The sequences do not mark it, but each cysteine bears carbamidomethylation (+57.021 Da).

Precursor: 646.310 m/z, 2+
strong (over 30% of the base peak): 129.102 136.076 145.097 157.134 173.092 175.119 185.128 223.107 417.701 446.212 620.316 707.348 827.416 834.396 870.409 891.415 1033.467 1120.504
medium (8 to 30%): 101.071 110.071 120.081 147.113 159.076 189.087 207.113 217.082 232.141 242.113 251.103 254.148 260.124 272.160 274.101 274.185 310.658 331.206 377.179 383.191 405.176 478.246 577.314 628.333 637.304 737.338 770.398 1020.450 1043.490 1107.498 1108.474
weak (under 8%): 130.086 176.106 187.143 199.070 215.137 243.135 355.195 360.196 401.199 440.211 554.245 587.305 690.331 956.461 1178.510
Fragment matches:
175.119 y1 +R
232.141 y2 +G
331.206 y3 +V
478.246 y4 +M(ox)
577.314 y5 +V
737.338 y6 +C
834.396 y7 +P
417.701 y7^2
891.415 y8 +G
446.212 y8^2
1020.450 y9 +E
1107.498 y10 +S
554.245 y10^2
1178.510 y11 +A
185.128 b2 +LA
272.160 b3 +S
401.199 b4 +E
770.398 y7-CH4SO
827.416 y8-CH4SO
956.461 y9-CH4SO
1043.490 y10-CH4SO
254.148 b3-H2O
383.191 b4-H2O
440.211 b5-H2O
157.134 a2
637.304 precursor-H2O^2
274.101 int(SEG)
Proposed peptide: LASEGPCVM(ox)VGR
Estimated confidence: near certain
PTMs: oxidation on M9 | Calculated monoisotopic mass: 1290.6060 Da | Bond coverage: 11 of 11 | Residues the ladder does not order: none
Apparently also in the isolation window: TASYYSPYGQR/2 at m/z 646.80, with b2 173.092, b3 260.124, y3 360.196, y5 620.316, y6 707.348, y7 870.409, y8 1033.467, y9 1120.504

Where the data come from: Proteolysis was carried out with trypsin.